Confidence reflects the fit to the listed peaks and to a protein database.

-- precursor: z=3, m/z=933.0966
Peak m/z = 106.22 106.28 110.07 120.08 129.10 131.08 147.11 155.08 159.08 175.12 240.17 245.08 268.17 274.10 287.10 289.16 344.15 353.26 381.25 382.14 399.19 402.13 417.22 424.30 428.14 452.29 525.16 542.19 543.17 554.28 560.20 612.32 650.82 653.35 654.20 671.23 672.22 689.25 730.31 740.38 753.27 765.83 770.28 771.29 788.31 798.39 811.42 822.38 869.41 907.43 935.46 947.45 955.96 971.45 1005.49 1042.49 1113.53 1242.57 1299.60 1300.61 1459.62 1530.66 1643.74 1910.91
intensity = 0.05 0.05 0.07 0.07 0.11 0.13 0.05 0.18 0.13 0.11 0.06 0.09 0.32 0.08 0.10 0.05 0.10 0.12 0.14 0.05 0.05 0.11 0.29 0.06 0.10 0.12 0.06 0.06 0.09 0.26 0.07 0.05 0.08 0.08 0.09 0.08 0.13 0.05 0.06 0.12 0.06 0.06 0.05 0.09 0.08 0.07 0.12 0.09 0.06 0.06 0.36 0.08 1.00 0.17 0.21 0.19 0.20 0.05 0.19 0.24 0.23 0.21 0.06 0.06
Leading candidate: SADGNDEVVPGLLAC[Carbamidomethyl]GEAAC[Carbamidomethyl]ASVHGANR [0.99]
Elemental formula: C112H181N37O43S2; Matched intensity: 78%; Backbone bonds with an ion: 22 of 27; Measured neutral mass: 2796.268 Da; Order not fixed by the main ion series: S1-A2, G4-D6, G11-L12, G25-A26
Annotated peaks: 955.96 -> y19 2+, 268.17 -> int(PGL), 417.22 -> y4, 554.28 -> y5, 1459.62 -> y14, 1530.66 -> y15, 1005.49 -> y20 2+, 1113.53 -> y11, 1299.60 -> y13, 1042.49 -> y10, 155.08 -> int(PG), 971.45 -> y9, 381.25 -> int(PGLL), 672.22 -> b7-NH3, 131.08 -> a2, 159.08 -> b2, 811.42 -> y8, 452.29 -> int(PGLLA), 740.38 -> y7, 175.12 -> y1, 402.13 -> int(DGND), 344.15 -> int(DEV), 428.14 -> b5-NH3, 287.10 -> int(DGN), 543.17 -> b6-NH3, 822.38 -> y16 2+, 771.29 -> b8-NH3, 245.08 -> int(DE), 274.10 -> b3, 947.45 -> y19-NH3 2+, 653.35 -> y6, 671.23 -> b7-H2O, 788.31 -> b8, 560.20 -> b6, 110.07 -> immonium H, 1643.74 -> y16, 542.19 -> b6-H2O, 1910.91 -> y19, 765.83 -> y15 2+, 907.43 -> y18 2+, 730.31 -> y14 2+, 1242.57 -> y12, 689.25 -> b7, 289.16 -> y2, 612.32 -> int(PGLLAC[Carbamidomethyl])

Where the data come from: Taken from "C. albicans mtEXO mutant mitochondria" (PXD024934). The sample under study is from Candida albicans. Experimental condition: material: isolated mitochondria; extract: FASP trypsin digest. Digestion protease: trypsin. Instrument and fragmentation method: LTQ Orbitrap Elite, HCD.